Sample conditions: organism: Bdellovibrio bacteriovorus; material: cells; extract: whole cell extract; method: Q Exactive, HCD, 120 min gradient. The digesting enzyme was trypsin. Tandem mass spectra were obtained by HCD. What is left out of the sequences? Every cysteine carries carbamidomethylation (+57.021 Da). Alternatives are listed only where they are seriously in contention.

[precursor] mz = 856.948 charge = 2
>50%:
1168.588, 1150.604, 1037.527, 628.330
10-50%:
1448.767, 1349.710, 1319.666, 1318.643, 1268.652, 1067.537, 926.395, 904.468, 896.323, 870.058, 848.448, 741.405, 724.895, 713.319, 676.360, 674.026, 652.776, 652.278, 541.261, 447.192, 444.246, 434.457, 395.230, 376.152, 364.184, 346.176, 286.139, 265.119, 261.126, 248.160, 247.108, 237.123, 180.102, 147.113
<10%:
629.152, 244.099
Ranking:
1. YTVAQLLEREDFTK, confident, 99%
Cleavages seen: 7 of 13
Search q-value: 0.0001
Protein match: Tyrosine--tRNA ligase (tyrS, Q6MNQ2)
Organism: Bdellovibrio bacteriovorus
Neutral mass: 1711.881 Da
Stretches of unproven order: Y1-T2, A4-Q5, L7-D11
Peak labels:
y1	147.113
a2	237.123
b2-H2O	247.108
y2	248.160
b2	265.119
b3-H2O	346.176
b3	364.184
y3	395.230
b6	676.360
y12++	724.895
prec-NH3++	848.448
y8	1037.527
y9	1150.604
b11	1318.643
y11	1349.710
y12	1448.767
Looks chimeric with: LM[Oxidation]DAVTYYLPSPAEK, charge 2, m/z 857.43; its peaks: b2 261.126, b3 376.152, y4 444.246, b4 447.192, y6 628.330, y9 1067.537, y10 1168.588